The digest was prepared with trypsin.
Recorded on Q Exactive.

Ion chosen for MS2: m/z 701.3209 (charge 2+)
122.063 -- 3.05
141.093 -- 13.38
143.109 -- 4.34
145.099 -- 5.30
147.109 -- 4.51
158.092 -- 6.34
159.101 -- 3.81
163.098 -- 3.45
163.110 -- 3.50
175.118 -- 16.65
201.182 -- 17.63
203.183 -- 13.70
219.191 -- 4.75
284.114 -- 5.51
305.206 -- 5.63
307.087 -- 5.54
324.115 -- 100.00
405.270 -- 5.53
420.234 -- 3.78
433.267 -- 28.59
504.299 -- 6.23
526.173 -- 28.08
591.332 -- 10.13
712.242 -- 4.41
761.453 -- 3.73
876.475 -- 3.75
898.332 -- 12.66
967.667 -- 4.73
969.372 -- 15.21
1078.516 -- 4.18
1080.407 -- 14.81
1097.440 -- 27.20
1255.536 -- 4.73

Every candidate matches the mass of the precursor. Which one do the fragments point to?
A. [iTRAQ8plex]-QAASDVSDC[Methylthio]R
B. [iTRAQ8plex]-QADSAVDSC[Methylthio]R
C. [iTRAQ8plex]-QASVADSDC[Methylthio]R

The peptide is [iTRAQ8plex]-QASVADSDC[Methylthio]R (C). b and y ions with a match: 9 for A, 9 for B and 12 for C.

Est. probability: 99%
Ions assigned:
175.118	y1 +R
324.115	y2 +C[Methylthio]
526.173	y4 +SD
712.242	y6 +AD
898.332	y8 +SV
969.372	y9 +A
433.267	b1 +[iTRAQ8plex]-Q
504.299	b2 +A
591.332	b3 +S
761.453	b5 +VA
876.475	b6 +D
1078.516	b8 +SD
158.092	y1-17
307.087	y2-17
405.270	a1